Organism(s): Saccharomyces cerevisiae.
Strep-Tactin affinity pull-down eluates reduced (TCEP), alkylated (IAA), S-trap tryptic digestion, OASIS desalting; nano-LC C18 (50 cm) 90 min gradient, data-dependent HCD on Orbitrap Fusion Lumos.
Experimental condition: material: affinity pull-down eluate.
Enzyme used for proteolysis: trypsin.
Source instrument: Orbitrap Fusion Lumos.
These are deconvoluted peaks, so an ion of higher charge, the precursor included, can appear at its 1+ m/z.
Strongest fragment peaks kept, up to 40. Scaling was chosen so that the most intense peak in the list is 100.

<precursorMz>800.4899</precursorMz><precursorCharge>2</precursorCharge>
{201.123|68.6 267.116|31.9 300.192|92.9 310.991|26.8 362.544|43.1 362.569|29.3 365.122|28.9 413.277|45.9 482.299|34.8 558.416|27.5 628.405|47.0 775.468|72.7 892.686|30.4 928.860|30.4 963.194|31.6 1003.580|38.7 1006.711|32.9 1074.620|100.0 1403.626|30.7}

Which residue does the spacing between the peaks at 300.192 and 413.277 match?
Delta = 113.085; match: leucine or isoleucine (L/I) (residue mass 113.084).

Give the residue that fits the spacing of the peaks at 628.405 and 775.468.
Gap of 147.063 observed, consistent with residue mass 147.068 for phenylalanine (F).

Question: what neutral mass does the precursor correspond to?
The m/z less the proton mass (1.00728), all multiplied by 2, is 1598.965 Da.

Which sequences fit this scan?
SLVLLADIFPSLAIK
Confidence: 99%

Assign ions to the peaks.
[(628.405, "y6"), (775.468, "y7"), (1003.580, "y9"), (1074.620, "y10"), (201.123, "b2"), (300.192, "b3"), (413.277, "b4"), (482.299, "int PSLAI")]

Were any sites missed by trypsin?
Zero missed sites.

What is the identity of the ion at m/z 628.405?
m/z 628.405 is due to y6, that is, the last 6 residues (PSLAIK), charge 1+.

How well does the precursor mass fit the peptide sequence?
Theoretical m/z = 800.4896, thus error = +0.3 ppm.